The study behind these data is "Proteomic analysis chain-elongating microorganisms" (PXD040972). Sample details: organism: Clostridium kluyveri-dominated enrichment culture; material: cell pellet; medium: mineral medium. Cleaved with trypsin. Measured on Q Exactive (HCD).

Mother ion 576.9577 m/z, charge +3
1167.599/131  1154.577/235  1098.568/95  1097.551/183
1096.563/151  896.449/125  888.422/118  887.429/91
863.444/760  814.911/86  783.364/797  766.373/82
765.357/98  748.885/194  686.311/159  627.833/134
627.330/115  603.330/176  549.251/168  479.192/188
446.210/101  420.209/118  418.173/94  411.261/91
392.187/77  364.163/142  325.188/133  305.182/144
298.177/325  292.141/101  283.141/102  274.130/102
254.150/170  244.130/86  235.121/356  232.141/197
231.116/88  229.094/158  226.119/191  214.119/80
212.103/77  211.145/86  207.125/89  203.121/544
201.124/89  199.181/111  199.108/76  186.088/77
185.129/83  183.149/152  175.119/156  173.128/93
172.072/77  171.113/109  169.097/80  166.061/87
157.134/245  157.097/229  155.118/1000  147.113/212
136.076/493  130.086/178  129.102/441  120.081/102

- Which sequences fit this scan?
  #1 VGGNYAASLLPHEN[Deamidated]SAK (prob. 99%)

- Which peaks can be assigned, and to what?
  783.364 (y7), 136.076 (Y immonium), 129.102 (a2), 157.097 (b2), 147.113 (y1), 479.192 (internal PHEN[Deamidated]), 130.086 (y1-NH3), 549.251 (y5), 686.311 (y6), 229.094 (internal GGN), 1096.563 (y10), 305.182 (y3), 364.163 (internal PHE), 1167.599 (y11), 896.449 (y8), 420.209 (y4), 765.357 (y7-H2O), 411.261 (internal SLLP), 201.124 (y2-NH3), 214.119 (b3), 392.187 (y7++)

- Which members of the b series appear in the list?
  b2 and b3.

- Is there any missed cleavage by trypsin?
  No missed sites.

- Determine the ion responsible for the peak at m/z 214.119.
  Identity of m/z 214.119: b3 - the first 3 residues (VGG), charge 1+.

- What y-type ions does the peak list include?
  y1, y3, y4, y5, y6, y7, y8, y10 and y11.